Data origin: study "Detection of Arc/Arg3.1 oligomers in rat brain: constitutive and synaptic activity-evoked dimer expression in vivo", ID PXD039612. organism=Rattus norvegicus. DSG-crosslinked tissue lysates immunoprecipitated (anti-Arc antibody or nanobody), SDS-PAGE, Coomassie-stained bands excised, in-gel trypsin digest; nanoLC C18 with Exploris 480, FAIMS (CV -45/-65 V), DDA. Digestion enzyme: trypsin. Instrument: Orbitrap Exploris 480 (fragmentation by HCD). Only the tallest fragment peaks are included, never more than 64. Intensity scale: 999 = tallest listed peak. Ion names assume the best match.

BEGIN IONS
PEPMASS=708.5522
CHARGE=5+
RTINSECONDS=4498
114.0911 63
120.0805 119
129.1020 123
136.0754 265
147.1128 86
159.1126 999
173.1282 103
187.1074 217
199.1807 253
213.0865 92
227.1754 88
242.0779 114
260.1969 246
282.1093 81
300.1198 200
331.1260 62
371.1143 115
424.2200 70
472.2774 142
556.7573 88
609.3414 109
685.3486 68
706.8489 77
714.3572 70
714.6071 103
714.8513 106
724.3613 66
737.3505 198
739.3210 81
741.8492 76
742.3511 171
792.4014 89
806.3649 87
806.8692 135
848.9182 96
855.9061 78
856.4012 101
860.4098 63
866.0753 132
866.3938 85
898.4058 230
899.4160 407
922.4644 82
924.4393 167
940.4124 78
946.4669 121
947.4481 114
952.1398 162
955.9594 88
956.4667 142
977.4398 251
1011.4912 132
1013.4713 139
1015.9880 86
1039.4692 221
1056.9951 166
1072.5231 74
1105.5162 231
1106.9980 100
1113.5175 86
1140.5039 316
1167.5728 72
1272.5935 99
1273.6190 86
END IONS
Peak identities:
- 120.0805: imm. F
- 129.1020: y1-H2O
- 147.1128: y1
- 199.1807: a2
- 227.1754: b2
- 260.1969: y2
- 331.1260: internal-QDS
- 472.2774: y4
- 609.3414: y5
- 685.3486: b7
- 724.3613: y6
- 898.4058: y7
- 947.4481: y16++
- 952.1398: y25+++
- 1011.4912: y8
- 1015.9880: y17++
- 1072.5231: y18++
- 1272.5935: y10
Likeliest peptide: LLQDSGAPDGTLNIIHGQHEAVNFIC(pam)DHPDIK (prob. 40%)
Neutral mass: 3537.725 Da